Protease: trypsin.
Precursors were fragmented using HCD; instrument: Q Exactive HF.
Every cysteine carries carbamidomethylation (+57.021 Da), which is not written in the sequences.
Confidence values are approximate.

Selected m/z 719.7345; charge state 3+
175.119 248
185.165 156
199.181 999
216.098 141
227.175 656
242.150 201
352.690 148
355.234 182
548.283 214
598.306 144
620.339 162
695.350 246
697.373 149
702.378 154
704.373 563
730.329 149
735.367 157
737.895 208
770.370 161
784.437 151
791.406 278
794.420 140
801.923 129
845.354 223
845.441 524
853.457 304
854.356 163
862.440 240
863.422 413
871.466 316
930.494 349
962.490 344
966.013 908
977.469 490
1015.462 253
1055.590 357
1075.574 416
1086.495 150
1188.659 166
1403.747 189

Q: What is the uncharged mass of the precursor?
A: Neutral mass = 3 × (m/z − 1.00728) = 2156.182 Da.

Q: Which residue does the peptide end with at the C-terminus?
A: Lysine (K).

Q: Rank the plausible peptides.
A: LLAGLSQASQILVQDSETRK
Posterior probability: 0.99

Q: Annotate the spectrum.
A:
ion	m/z
y5	620.339
y6	735.367
y7	863.422
y8	962.490
y9	1075.574
y10	1188.659
y12	1403.747
y12++	702.378
y13++	737.895
y14++	801.923
y15++	845.441
y17++	930.494
y18++	966.013
b2	227.175
b4	355.234
a2	199.181
int(SQ)	216.098
int(QI)	242.150

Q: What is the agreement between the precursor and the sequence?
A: Compared with the calculated m/z (719.7340), the error amounts to +0.7 ppm.

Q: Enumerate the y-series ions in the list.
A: y5, y6, y7, y8, y9, y10, y12, y13, y14, y15, y17 and y18.

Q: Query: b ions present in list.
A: b2 and b4.

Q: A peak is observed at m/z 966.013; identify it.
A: Identity of m/z 966.013: y18++ - the last 18 residues (AGLSQASQILVQDSETRK), charge 2+.